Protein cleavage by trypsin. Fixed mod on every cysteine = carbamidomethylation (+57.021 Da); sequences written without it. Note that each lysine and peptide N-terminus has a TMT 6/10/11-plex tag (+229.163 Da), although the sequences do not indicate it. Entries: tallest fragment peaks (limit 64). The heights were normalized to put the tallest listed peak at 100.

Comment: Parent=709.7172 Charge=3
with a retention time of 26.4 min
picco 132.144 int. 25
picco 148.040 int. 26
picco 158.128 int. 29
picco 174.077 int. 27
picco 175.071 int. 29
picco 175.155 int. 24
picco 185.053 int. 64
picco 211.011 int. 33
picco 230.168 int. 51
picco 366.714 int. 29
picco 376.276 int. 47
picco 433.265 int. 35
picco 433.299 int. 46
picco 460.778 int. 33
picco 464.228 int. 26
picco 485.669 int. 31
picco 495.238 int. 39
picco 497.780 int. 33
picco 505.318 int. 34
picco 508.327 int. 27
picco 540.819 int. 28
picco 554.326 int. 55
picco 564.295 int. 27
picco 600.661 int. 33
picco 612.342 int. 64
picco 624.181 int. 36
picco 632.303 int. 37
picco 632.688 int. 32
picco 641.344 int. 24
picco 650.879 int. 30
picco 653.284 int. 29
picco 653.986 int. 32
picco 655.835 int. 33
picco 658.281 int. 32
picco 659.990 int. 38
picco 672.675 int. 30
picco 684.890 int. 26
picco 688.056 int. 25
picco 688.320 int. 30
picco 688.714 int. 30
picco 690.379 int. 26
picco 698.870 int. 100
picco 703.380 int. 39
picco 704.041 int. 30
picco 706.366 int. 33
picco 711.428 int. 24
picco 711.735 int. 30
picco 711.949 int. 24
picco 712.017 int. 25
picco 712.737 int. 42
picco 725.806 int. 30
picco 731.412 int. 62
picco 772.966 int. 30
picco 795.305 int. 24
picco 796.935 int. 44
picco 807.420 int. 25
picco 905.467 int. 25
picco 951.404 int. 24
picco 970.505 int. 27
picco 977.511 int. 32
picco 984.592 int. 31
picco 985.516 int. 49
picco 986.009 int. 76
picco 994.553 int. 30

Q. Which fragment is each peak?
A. 376.276 y_1, 505.318 y_2, 731.412 y_4, 905.467 y_6, 433.265 b_3^2, 994.553 b_4, 497.780 b_4^2, 554.326 b_5^2, 698.870 b_8^2, 704.041 parent-NH3^3, 230.168 tag ion

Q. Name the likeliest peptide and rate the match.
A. KYDEIDSSPEEK (almost certain)

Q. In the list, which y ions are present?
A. y1, y2, y4 and y6.

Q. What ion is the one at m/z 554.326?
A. Ion: b_5^2. m/z: 554.326. Corresponds to the first 5 residues (KYDEI), charge 2+.

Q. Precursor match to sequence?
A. The m/z should be 709.7190 in theory, so the error is -2.5 ppm.

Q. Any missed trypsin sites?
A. 1 in total, after K1.